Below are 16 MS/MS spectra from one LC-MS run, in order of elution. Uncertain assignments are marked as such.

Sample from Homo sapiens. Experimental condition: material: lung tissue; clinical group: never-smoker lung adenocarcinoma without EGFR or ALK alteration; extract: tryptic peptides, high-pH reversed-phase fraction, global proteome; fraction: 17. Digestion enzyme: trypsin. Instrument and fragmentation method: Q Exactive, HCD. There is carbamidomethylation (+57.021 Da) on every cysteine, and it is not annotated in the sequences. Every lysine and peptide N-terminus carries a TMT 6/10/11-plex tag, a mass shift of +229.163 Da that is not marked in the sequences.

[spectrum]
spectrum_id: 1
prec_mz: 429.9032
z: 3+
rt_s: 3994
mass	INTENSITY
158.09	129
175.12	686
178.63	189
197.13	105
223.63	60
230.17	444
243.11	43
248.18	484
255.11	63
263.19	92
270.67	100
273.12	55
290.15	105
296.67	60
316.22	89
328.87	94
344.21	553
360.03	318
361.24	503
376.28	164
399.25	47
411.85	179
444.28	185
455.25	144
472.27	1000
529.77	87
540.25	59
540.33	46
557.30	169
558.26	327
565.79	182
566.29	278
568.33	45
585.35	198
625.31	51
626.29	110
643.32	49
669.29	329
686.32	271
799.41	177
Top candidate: NQLQERDR
How sure: probable
Close rivals: none in contention
Assignments: 158.09: y1-NH3, 175.12: y1, 223.63: y3++, 230.17: intact tag, 273.12: y2-NH3, 290.15: y2, 316.22: a1, 344.21: b1, 444.28: a2, 455.25: b2-NH3, 472.27: b2, 557.30: b7++, 558.26: y4-NH3, 568.33: b3-NH3, 585.35: b3, 686.32: y5-NH3, 799.41: y6-NH3

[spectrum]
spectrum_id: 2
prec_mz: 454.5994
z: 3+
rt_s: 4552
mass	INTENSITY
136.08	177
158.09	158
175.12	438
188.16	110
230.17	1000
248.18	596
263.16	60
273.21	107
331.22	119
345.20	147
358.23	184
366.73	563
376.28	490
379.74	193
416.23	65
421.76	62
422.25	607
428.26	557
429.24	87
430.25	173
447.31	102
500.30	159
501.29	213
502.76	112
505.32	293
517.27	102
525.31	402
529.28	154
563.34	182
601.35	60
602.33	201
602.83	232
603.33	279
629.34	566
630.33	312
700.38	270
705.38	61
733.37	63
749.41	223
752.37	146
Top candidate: AEAEAREK
How sure: probable
Close rivals: none in contention
Assignments: 230.17: intact tag, 273.21: a1, 331.22: y3++, 366.73: y4++, 376.28: y1, 422.25: y5-H2O++, 429.24: b6++, 430.25: b2, 501.29: b3, 505.32: y2, 602.33: a4, 630.33: b4

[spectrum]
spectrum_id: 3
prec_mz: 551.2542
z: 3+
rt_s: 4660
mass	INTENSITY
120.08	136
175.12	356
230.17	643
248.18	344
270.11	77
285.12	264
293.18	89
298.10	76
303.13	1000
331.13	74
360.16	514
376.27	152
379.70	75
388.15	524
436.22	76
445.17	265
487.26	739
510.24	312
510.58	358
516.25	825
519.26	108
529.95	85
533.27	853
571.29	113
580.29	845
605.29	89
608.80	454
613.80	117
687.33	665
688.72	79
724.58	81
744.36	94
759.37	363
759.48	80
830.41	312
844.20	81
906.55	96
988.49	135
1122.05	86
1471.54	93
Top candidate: unassigned

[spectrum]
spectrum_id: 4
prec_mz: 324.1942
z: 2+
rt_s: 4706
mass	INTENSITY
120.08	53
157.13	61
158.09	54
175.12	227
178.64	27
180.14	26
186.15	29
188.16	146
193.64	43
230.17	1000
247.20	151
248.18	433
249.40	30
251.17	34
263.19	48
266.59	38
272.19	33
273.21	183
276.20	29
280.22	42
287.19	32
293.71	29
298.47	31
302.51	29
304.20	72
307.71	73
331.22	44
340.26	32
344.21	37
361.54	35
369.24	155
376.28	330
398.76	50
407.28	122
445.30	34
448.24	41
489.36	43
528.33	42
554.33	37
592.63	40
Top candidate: unassigned

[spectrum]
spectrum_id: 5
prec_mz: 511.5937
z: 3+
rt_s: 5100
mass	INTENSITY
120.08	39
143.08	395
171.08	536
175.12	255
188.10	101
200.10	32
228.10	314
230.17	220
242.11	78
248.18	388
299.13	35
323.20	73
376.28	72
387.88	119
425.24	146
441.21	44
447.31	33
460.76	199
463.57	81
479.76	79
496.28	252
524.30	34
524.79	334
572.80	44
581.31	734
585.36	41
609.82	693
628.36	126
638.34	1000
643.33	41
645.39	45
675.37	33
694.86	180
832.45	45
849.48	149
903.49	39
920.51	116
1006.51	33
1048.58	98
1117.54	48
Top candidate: unidentified

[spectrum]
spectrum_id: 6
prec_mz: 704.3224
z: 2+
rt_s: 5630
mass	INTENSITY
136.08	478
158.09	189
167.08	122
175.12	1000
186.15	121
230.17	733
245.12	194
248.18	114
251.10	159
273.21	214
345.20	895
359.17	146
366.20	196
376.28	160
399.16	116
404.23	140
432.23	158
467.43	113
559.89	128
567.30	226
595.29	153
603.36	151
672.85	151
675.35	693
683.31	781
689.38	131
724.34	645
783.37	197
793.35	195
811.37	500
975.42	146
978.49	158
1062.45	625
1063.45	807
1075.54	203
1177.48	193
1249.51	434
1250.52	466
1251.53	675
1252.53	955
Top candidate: none found

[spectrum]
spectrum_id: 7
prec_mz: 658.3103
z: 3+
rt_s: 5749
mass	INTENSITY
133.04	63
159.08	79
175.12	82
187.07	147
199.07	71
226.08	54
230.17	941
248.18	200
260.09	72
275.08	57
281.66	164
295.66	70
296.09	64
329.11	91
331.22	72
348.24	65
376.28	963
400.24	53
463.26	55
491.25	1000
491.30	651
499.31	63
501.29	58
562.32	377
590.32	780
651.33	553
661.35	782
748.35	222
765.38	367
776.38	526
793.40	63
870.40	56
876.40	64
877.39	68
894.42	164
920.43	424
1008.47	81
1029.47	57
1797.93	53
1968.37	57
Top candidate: no peptide assigned

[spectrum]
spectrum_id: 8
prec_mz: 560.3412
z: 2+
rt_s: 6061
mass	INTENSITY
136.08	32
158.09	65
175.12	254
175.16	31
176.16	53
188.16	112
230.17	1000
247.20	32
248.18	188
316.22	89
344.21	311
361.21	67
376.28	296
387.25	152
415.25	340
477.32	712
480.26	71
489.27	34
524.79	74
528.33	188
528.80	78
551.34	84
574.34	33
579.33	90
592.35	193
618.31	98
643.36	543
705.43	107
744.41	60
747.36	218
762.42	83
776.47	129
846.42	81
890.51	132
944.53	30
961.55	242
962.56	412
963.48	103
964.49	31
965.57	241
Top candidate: no reliable match

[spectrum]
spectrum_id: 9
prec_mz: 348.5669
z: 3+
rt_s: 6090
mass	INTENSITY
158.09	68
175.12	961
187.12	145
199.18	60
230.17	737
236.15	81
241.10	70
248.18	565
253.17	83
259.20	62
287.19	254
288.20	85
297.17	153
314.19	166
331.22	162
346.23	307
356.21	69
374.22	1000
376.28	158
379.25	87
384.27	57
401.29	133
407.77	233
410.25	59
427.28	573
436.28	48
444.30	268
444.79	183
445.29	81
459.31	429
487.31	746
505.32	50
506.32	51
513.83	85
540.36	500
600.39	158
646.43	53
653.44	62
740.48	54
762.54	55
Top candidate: GSLLLRR
How sure: probable
Close rivals: none in contention
Assignments: 158.09: y1-NH3, 175.12: y1, 230.17: intact tag, 259.20: a1, 287.19: b1, 314.19: y2-NH3, 331.22: y2, 346.23: a2, 356.21: b2-H2O, 374.22: b2, 379.25: y6++, 427.28: y3-NH3, 459.31: a3, 487.31: b3, 540.36: y4-NH3, 600.39: b4, 653.44: y5-NH3, 740.48: y6-NH3

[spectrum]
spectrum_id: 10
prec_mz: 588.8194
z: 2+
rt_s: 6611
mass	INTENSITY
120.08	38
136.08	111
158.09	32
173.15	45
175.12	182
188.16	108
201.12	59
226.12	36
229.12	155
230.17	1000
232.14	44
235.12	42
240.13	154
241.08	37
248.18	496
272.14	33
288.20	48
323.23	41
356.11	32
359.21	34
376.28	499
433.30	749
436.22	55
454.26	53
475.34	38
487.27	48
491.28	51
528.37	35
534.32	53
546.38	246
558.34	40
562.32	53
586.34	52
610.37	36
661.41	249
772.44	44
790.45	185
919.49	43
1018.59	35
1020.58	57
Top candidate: no confident match

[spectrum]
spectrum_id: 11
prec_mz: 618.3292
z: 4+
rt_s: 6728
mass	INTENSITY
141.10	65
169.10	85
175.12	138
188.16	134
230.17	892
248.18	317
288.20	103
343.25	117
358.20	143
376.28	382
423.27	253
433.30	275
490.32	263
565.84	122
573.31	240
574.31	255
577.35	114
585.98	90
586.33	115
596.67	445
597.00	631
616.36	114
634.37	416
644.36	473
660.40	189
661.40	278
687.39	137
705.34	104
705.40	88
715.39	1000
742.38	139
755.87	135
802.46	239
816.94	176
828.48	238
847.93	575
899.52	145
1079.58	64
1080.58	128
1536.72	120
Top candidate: no confident match

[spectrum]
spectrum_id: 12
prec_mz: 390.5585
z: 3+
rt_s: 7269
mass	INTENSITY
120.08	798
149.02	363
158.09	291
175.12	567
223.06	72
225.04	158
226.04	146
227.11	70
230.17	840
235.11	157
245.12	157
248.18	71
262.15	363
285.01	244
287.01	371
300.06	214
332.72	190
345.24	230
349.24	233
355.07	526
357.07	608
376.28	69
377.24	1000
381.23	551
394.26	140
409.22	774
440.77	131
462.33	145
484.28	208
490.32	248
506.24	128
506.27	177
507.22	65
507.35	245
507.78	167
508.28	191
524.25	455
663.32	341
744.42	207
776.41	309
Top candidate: FIRDFSR
How sure: secure
Close rivals: none in contention
Assignments: 120.08: F immonium, 158.09: y1-NH3, 175.12: y1, 230.17: intact tag, 235.11: internal FS, 245.12: y2-NH3, 262.15: y2, 349.24: a1, 377.24: b1, 381.23: b4++, 409.22: y3, 462.33: a2, 490.32: b2, 506.24: y4-H2O, 507.22: y4-NH3, 524.25: y4, 663.32: y5-NH3, 744.42: b4-NH3, 776.41: y6-NH3

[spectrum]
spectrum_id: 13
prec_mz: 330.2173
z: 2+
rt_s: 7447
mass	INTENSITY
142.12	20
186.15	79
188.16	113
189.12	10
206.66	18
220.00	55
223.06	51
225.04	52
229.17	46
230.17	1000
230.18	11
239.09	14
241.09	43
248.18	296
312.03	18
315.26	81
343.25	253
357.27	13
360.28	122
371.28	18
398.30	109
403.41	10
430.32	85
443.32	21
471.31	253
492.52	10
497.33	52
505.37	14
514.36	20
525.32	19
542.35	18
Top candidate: unassigned

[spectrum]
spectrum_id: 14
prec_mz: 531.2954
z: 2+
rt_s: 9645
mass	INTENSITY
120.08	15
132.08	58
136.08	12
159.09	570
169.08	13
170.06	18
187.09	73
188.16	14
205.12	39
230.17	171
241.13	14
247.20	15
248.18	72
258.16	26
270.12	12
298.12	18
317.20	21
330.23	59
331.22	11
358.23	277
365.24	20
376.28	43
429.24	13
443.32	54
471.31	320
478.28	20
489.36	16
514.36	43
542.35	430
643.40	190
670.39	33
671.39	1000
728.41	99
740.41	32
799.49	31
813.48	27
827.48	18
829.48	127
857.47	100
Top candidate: QLAEWVS
How sure: uncertain
Close rivals: none in contention
Assignments: 159.09: W immonium, 205.12: y2, 230.17: intact tag, 330.23: a1, 358.23: b1, 443.32: a2, 471.31: b2, 514.36: a3, 542.35: b3, 643.40: a4, 671.39: b4, 829.48: a5, 857.47: b5

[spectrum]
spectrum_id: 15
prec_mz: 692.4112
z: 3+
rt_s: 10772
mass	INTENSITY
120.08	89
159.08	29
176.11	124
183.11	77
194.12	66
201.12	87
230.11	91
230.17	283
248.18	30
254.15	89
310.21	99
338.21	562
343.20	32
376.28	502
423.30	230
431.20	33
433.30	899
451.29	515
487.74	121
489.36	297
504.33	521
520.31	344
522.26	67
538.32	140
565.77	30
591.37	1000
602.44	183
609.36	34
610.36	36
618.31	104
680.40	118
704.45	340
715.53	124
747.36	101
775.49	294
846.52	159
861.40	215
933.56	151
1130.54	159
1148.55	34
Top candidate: VCEENLSSLVLLLK
How sure: secure
Close rivals: none in contention
Assignments: 230.17: intact tag, 376.28: y1, 489.36: y2, 602.44: y3, 618.31: b3, 715.53: y4, 747.36: b4, 861.40: b5, 1130.54: b8-H2O, 1148.55: b8

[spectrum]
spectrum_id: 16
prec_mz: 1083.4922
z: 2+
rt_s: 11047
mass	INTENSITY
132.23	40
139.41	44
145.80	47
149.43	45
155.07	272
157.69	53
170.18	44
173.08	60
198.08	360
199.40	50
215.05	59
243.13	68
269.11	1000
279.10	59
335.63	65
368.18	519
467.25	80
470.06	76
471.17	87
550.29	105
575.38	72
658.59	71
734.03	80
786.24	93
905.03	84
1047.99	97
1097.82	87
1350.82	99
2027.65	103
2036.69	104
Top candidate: no peptide assigned